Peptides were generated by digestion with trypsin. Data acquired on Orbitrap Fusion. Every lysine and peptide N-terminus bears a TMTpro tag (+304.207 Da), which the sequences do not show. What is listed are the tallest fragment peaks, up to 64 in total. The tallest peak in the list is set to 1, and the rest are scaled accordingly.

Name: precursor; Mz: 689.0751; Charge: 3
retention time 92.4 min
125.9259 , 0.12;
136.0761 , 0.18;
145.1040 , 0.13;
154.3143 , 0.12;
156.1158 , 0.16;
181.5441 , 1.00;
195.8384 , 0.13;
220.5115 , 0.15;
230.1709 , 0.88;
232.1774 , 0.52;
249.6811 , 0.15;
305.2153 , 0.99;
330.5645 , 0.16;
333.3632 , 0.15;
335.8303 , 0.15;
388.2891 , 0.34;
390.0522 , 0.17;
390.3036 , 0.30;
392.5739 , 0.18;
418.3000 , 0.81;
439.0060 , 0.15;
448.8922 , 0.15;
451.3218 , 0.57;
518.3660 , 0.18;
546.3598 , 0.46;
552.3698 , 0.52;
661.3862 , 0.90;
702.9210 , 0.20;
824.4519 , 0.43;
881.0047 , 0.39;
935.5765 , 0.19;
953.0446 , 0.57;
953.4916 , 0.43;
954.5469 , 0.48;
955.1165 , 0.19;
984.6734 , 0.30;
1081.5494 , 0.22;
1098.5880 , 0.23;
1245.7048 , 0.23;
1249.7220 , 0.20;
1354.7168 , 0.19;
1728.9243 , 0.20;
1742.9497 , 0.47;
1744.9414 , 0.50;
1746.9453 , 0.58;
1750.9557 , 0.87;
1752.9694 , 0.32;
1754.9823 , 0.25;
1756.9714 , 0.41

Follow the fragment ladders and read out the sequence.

A precursor at m/z 689.0751 with charge 3+ means a neutral mass of 2064.203 Da.

The y ladder begins at 19.018 (water plus a proton) and is read from the C-terminus:
y1 451.3218: +432.3040 = K(+304.21)
y2 552.3698: +101.0480 = T
y3 984.6734: +432.3036 = K(+304.21)
Whole peptide (MH+) minus the last y ion: 1080.54 = an unresolved gap

The b ions, taken from the N-terminus, build up from a proton (1.007):
b1 418.3000: +417.2927 = L/I with the terminal +304.21
b2 546.3598: +128.0598 = Q
b3 661.3862: +115.0264 = D
b4 824.4519: +163.0657 = Y
b5 953.4916: +129.0397 = E
b6 1081.5494: +128.0578 = Q
Difference between MH+ less water and the last b ion: 965.65 = an unresolved gap

The matching peptide is LQDYEQKTK; 2064.204 Da is its calculated mass. The ladders do not distinguish L from I.

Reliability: very high, 99%
Identified fragments:
| m/z | ion |
|---|---|
| 136.0761 | imm. Y |
| 305.2153 | cleaved tag |
| 390.3036 | a1 |
| 418.3000 | b1 |
| 451.3218 | y1 |
| 518.3660 | a2 |
| 546.3598 | b2 |
| 552.3698 | y2 |
| 661.3862 | b3 |
| 702.9210 | y6++ |
| 824.4519 | b4 |
| 953.4916 | b5 |
| 984.6734 | y3 |
| 1081.5494 | b6 |